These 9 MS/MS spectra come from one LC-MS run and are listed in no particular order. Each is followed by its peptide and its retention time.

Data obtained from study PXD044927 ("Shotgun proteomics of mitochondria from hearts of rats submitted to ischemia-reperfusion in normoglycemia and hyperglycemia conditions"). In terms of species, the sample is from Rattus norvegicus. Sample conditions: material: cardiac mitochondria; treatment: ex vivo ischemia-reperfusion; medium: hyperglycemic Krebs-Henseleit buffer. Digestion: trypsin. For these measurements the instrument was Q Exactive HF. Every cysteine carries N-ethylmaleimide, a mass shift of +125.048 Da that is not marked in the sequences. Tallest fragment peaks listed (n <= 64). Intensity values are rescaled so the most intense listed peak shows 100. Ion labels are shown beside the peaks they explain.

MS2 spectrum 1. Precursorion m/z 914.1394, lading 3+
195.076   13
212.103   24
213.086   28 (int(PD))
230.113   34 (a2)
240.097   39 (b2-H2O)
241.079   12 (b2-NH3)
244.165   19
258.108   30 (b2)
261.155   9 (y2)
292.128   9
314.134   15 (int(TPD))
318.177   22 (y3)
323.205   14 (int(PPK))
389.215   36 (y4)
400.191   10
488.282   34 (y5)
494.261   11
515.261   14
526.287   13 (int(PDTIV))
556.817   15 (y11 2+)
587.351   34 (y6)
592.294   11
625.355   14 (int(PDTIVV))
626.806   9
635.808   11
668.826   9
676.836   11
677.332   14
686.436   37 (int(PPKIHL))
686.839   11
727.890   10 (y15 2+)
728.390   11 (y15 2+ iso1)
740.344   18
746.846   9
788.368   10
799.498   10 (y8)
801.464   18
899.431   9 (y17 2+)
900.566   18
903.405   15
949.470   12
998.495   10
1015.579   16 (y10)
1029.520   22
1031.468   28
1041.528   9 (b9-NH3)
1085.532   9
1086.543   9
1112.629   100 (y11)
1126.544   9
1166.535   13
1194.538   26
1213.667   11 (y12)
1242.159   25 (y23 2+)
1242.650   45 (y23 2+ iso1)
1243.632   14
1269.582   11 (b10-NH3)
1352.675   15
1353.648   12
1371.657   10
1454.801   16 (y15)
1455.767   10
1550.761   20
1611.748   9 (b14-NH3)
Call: QEPPKIHLDCPGSTPDTIVVVAGNK - 0.99
Eluted at 60.6 min

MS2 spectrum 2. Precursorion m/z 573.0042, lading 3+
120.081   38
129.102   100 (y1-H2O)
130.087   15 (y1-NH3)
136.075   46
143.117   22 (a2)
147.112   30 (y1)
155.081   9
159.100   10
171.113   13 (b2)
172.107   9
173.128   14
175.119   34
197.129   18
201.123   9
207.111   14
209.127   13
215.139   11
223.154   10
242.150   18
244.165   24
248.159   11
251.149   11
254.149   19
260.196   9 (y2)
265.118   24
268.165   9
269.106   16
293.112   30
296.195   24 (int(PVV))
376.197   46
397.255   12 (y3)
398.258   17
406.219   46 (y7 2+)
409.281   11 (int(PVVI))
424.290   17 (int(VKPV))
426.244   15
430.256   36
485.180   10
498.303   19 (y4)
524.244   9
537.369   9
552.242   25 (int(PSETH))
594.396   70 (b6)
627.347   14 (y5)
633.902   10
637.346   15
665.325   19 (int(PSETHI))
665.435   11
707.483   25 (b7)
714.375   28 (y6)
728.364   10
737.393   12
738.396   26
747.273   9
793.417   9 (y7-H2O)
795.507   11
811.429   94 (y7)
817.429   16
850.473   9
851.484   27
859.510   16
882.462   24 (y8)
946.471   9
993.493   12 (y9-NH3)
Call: AVKPVVIQAPSETHIK - 0.99
Eluted at 29.4 min

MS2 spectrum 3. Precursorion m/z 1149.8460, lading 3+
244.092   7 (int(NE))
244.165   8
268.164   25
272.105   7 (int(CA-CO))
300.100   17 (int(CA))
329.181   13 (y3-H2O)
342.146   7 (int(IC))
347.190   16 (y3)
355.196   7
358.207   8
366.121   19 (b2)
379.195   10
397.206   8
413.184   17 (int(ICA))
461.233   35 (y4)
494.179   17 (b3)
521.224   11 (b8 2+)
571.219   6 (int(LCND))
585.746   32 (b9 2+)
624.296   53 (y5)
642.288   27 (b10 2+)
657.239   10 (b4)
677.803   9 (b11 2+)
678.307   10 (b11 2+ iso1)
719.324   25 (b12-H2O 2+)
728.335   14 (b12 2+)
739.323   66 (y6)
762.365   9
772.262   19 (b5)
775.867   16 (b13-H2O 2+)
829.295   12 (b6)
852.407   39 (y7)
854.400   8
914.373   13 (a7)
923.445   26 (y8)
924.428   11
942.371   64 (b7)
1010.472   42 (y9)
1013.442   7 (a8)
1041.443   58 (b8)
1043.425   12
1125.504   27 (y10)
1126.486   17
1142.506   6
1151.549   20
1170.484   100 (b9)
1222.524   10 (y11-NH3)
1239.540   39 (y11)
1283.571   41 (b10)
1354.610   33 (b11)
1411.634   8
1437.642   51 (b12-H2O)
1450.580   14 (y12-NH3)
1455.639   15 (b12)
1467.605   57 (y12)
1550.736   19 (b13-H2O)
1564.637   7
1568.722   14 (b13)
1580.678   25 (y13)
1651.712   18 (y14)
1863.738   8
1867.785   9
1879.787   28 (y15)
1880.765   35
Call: CHQYDGLVELATICALCNDSALDYNEAK - 0.99
Eluted at 88.1 min

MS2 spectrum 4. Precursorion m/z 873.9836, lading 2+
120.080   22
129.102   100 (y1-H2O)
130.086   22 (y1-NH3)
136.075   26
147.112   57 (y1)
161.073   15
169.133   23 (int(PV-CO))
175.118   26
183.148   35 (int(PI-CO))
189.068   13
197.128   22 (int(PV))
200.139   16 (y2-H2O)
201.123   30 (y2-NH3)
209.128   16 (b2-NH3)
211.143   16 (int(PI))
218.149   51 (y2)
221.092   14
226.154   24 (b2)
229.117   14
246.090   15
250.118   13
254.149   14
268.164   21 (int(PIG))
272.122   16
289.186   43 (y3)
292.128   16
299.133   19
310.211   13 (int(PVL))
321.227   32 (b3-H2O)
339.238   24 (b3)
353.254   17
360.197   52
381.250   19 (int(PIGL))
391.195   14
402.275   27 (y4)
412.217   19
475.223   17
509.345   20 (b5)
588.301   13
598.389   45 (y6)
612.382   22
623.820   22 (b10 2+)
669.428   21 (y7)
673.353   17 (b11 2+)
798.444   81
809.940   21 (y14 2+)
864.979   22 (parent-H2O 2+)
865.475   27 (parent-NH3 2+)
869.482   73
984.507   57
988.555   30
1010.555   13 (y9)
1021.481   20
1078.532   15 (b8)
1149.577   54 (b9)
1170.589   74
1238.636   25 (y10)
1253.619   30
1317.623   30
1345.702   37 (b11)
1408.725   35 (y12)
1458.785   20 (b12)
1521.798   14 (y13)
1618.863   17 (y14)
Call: KPIGLCCIAPVLAAK - 0.99
Likely interfering peptide: GSATLM[+15.9949]WDAPLLDGGAR, 2+, precursor 873.93. Ions: y1 175.118, y4 360.197, y5 475.223, y8 798.444, y9 869.482, y10 984.507, y11 1170.589, y12 1317.623
Eluted at 75.8 min

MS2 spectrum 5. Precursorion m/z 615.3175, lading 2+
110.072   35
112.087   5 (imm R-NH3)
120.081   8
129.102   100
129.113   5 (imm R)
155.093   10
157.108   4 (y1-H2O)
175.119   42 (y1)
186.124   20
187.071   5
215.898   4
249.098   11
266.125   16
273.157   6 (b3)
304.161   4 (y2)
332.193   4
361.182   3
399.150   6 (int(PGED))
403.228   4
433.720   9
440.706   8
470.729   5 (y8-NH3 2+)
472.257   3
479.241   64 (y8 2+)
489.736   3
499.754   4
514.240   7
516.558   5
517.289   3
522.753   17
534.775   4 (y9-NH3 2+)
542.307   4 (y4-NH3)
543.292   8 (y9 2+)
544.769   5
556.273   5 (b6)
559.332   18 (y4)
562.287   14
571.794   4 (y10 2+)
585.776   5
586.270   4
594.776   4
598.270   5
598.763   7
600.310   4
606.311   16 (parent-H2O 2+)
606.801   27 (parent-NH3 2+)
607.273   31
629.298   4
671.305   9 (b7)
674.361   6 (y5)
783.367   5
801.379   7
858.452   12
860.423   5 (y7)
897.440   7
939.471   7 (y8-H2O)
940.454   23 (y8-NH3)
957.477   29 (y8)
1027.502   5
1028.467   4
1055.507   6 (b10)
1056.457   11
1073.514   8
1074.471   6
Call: SGKPGEDVRER - 0.99
Eluted at 4.0 min

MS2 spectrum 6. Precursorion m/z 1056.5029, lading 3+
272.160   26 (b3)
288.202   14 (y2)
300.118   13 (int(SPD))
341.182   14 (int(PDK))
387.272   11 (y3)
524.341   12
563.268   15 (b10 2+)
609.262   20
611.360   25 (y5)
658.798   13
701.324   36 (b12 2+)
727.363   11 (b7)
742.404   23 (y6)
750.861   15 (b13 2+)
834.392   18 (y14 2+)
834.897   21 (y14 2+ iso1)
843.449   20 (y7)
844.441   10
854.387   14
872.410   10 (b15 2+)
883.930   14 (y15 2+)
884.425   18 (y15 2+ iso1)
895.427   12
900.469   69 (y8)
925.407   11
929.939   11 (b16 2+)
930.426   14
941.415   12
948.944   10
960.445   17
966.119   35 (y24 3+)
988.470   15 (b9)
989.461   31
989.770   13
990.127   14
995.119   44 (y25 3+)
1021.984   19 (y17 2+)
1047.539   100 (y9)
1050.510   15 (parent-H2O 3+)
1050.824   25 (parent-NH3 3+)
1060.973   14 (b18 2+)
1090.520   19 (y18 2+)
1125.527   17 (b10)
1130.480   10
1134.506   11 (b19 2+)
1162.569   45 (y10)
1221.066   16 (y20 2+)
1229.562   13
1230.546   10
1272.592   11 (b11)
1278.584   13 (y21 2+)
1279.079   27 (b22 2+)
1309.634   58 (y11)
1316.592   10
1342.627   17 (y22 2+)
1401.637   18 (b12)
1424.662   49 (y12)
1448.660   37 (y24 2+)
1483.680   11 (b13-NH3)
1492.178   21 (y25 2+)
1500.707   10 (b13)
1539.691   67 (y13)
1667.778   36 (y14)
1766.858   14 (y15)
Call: AISPDKDNFHFEVKDDFDFGTMSHVIR - 0.99
Eluted at 65.7 min

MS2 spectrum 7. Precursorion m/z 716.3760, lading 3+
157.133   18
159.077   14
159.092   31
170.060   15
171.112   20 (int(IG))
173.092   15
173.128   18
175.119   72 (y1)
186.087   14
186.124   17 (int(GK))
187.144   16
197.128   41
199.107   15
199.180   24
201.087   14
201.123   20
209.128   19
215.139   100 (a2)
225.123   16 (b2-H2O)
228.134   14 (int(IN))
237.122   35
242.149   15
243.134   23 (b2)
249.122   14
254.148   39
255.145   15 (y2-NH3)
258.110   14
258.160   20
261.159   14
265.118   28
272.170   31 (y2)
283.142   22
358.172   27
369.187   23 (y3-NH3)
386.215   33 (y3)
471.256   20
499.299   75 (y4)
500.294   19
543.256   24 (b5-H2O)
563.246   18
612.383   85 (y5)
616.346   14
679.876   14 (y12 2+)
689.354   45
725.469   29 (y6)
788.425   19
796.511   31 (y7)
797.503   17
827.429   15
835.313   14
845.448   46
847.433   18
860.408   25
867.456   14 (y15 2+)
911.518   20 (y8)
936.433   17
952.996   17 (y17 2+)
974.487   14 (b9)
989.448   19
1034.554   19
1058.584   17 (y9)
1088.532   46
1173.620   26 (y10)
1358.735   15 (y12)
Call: EIGNFEVGKDFDALLINPR - 0.99
Likely interfering peptide: SAQALVEQMVNEGVNAESIR, 3+, precursor 715.69. Ions: b2 159.077, b4 358.172, b5 471.256, y6 689.354, y7 788.425, b8 827.429, y8 845.448, y10 1088.532
Eluted at 80.2 min

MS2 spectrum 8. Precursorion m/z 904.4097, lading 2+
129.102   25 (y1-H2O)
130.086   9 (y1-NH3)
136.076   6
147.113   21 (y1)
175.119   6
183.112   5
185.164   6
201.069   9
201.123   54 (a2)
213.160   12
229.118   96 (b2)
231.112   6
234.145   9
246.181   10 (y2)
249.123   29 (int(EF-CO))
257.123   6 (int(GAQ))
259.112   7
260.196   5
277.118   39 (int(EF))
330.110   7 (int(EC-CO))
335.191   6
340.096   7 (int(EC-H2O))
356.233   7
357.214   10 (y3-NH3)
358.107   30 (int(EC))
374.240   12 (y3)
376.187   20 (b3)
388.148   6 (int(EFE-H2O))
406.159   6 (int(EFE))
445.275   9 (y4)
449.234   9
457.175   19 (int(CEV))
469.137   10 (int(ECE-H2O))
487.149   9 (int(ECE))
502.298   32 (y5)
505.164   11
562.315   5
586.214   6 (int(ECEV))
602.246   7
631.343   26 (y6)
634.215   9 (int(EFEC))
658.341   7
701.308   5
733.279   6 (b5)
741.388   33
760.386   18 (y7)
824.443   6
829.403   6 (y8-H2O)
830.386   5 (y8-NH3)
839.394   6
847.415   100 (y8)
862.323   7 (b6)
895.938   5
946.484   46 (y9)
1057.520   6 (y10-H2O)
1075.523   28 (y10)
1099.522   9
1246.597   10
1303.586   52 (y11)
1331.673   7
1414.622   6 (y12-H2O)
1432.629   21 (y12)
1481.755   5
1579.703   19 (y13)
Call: VEFECEVSEEGAQVK - 0.99
Eluted at 57.1 min

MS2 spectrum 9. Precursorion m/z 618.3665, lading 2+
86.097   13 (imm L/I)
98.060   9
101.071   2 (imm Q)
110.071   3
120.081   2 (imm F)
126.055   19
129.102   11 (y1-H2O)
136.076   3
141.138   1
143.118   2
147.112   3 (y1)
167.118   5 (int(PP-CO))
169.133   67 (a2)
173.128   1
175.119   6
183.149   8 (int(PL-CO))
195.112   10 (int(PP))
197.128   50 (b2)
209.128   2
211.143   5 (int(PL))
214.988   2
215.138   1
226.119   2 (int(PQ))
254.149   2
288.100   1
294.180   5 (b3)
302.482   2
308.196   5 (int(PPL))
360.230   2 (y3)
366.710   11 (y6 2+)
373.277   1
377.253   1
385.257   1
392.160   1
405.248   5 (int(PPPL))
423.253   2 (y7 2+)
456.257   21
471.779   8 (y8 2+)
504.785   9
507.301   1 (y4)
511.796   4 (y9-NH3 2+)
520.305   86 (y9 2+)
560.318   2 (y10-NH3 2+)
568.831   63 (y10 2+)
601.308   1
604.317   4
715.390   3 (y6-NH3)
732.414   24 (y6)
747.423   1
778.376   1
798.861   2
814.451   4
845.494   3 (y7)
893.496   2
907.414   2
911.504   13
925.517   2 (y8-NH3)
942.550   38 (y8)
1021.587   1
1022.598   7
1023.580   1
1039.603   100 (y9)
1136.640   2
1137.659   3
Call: VPPPLPQFGRK - 0.99
Eluted at 38.0 min